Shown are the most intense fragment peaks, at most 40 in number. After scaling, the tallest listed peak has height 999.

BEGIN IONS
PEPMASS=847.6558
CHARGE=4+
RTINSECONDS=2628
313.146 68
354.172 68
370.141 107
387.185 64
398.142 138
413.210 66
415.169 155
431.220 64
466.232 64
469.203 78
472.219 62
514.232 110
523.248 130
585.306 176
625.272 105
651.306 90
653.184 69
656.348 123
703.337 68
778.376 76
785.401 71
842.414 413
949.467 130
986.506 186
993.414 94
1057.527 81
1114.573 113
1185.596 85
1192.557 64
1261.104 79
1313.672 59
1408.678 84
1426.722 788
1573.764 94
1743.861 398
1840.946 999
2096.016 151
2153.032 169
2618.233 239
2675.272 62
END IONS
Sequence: unassigned

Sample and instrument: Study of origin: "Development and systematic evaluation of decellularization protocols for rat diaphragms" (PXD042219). This sample is of Rattus norvegicus origin. Protease for the digest: trypsin. The instrument was impact II.